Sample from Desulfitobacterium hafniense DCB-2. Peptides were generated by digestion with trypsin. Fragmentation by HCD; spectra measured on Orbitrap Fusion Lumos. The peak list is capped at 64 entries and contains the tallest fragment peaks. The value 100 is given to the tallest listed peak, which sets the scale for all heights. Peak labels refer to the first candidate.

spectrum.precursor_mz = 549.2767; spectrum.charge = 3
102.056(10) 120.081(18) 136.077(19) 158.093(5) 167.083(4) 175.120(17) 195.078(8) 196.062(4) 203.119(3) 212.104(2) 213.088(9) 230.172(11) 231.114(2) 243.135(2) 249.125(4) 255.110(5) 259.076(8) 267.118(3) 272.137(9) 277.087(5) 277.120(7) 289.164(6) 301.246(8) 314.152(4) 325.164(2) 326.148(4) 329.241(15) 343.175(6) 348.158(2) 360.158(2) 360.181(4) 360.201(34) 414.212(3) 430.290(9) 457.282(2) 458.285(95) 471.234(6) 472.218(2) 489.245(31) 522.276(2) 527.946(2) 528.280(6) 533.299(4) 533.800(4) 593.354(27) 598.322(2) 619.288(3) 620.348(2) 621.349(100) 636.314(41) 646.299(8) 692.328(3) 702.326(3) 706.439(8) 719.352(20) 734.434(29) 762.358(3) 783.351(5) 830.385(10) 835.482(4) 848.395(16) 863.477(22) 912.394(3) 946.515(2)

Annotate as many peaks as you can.
imm. E = 102.056, imm. F = 120.081, imm. Y = 136.077, y1-NH3 = 158.093, y1 = 175.120, whole tag = 230.172, int(IE) = 243.135, int(FE-CO) = 249.125, int(EM(+15.99)-H2O) = 259.076, y2-NH3 = 272.137, int(EM(+15.99)) = 277.087, int(FE) = 277.120, y2 = 289.164, a1 = 301.246, b1 = 329.241, y3-NH3 = 343.175, int(FEA) = 348.158, y3 = 360.201, a2 = 430.290, b2 = 458.285, y4-H2O = 471.234, y4-NH3 = 472.218, y4 = 489.245, prec-CH4SO+++ = 527.946, a3 = 593.354, y5-NH3 = 619.288, b3 = 621.349, y5 = 636.314, a4 = 706.439, y6-CH4SO = 719.352, b4 = 734.434, y6 = 783.351, a5 = 835.482, y7-CH4SO = 848.395, b5 = 863.477, y7 = 912.394, b6-CH4SO = 946.515

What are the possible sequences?
(+229.16)-VEYIEM(+15.99)FEANR, near certain